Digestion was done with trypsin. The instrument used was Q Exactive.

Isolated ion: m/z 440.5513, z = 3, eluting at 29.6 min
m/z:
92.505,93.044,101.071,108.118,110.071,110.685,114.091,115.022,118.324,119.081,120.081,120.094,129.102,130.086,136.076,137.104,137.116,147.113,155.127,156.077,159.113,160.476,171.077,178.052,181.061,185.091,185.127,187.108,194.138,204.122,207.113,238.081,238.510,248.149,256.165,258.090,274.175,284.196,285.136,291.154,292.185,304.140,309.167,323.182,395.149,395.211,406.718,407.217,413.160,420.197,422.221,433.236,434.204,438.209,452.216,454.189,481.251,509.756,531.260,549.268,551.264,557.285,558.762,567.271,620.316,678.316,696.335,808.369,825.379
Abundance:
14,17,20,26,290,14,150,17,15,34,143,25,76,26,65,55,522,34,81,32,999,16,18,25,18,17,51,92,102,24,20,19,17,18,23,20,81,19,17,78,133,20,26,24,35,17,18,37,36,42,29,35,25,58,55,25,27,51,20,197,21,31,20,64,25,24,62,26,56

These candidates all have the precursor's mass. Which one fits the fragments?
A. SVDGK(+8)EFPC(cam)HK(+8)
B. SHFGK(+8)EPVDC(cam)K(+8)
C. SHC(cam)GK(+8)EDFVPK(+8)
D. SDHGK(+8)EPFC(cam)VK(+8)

A
Matched ions (b and y): 10 for A, 1 for B, 1 for C and 1 for D.

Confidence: high, 99%
Identified fragments: imm(H) at 110.071, imm(F) at 120.081, y1-18 at 137.116, y1 at 155.127, a2 at 159.113, b2 at 187.108, internal GK(+8) at 194.138, internal PC(cam) at 258.090, y2-18 at 274.175, y2 at 292.185, b6-17^2 at 304.140, internal DGK(+8) at 309.167, internal GK(+8)E at 323.182, internal PC(cam)H at 395.149, y3-18 at 434.204, internal DGK(+8)E at 438.209, y3 at 452.216, y7^2 at 481.251, y8^2 at 509.756, y4-18 at 531.260, y4 at 549.268, y9-17^2 at 558.762, y9^2 at 567.271, y5 at 696.335, y6 at 825.379